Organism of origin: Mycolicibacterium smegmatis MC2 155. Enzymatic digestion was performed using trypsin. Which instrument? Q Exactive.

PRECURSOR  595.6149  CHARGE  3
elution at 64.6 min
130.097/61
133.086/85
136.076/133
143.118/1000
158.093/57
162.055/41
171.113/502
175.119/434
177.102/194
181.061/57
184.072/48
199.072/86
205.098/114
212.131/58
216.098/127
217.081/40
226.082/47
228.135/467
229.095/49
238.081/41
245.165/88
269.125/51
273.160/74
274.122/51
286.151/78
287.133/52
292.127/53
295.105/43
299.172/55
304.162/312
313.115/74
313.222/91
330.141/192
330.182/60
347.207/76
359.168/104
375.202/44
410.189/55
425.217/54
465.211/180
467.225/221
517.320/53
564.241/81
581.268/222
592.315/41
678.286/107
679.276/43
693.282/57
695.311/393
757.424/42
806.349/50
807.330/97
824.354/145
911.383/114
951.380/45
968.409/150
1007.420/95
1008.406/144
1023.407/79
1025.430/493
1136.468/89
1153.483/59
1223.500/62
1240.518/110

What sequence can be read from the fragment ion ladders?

The 3+ precursor at m/z 595.6149 corresponds to a neutral mass of 1783.823 Da.

y series read C-terminus first; origin at water plus a proton (19.018):
y1 175.119: +156.101 = R
y2 304.162: +129.043 = E
y3 467.225: +163.063 = Y
y4 581.268: +114.043 = N
y5 695.311: +114.043 = N
y6 824.354: +129.043 = E
y7 911.383: +87.029 = S
y8 968.409: +57.026 = G
y9 1025.430: +57.021 = G
y10 1153.483: +128.053 = Q
y11 1240.518: +87.035 = S
Gap between the last y ion and the whole peptide (MH+): 544.31 = a gap, not read here

From a start of one proton (1.007), the b ions read from the N-terminal end:
b2 171.113: +170.106 = a gap that could be A + V, or G + L/I
b3 228.135: +57.022 = G

Given the precursor mass, the b ion at 228.135 and the y ion at 1240.518 break bonds that are 317.18 apart: a gap, not read here

Result: [170.106 Da]G[317.18 Da]SQGGSENNYER, incomplete where a mass is shown.

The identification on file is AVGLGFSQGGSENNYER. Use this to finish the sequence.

170.106: AV, 170.106 by calculation
317.18: LGF, 317.174 by calculation
Its calculated mass is 1783.813 Da, and the precursor gives 1783.823.

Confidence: almost certain
Peak labels: immonium Y at 136.076, a2 at 143.118, y1-17 at 158.093, b2 at 171.113, y1 at 175.119, internal-GF-28 at 177.102, internal-SE-18 at 199.072, internal-GF at 205.098, internal-SQ at 216.098, internal-SE at 217.081, b3 at 228.135, internal-NN at 229.095, y2-18 at 286.151, y2-17 at 287.133, internal-GFS at 292.127, y2 at 304.162, internal-SQGG at 330.141, internal-GLGF at 375.202, y3 at 467.225, y4-17 at 564.241, y4 at 581.268, y5-17 at 678.286, y5 at 695.311, y6-18 at 806.349, y6-17 at 807.330, y6 at 824.354, y7 at 911.383, y8-17 at 951.380, y8 at 968.409, y9-18 at 1007.420, y9-17 at 1008.406, y9 at 1025.430, y10-17 at 1136.468, y10 at 1153.483, y11-17 at 1223.500, y11 at 1240.518